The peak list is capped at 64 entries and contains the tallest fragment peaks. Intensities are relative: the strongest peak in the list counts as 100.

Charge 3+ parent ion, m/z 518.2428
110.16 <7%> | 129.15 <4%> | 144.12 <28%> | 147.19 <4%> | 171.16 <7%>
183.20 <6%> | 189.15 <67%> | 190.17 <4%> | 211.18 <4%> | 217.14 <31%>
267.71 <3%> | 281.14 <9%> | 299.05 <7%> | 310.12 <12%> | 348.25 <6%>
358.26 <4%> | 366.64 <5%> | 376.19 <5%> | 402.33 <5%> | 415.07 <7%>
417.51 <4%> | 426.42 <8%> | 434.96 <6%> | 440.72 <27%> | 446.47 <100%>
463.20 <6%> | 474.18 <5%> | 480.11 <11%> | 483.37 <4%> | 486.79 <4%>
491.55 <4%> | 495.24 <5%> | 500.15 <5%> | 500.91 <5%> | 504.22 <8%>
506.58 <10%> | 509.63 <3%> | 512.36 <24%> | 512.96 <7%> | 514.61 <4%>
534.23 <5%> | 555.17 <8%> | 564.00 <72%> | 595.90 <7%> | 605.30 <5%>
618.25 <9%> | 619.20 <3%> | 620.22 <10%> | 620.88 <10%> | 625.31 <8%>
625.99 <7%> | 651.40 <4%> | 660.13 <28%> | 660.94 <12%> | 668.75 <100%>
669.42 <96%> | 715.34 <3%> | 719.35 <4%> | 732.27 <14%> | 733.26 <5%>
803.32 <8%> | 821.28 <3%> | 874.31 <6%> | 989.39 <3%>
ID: DTPLHDAANNGHYK [99%]
Modified residues: none | Theoretical neutral mass: 1551.7066 Da | Matched intensity: 57% | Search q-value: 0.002 | Source protein: Ankyrin repeat domain-containing protein 11 (Ankrd11, E9Q4F7) | Species: Mus musculus | Neutral mass: 1551.707 Da | Order taken from the database: G11-H12
Interpreted peaks:
y1+ +K	147.19
y2+ +Y	310.12
y4+ +GH	504.22
y5+ +N	618.25
y6+ +N	732.27
y7+ +A	803.32
y8+ +A	874.31
y9+ +D	989.39
y9++	495.24
y10++ +H	564.00
y11++ +L	620.22
y12++ +P	668.75
y12+++	446.47
y13++ +T	719.35
y13+++	480.11
b2+ +DT	217.14
b8+	821.28
a2+	189.15
y10-NH3++ or y10-H2O++	555.17
precursor-H2O+++	512.36
immonium H	110.16
y5+ M+1	619.20
y6+ M+1	733.26

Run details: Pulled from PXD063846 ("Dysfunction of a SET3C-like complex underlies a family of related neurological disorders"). Taxonomy: Mus musculus. Sample details: material: cells; treatment: bait: wild-type EGFP-ANKRD11. The peptides result from digestion with trypsin. Fragment ions were generated by HCD. Fragments were measured at unit resolution, so match them within 0.5 m/z.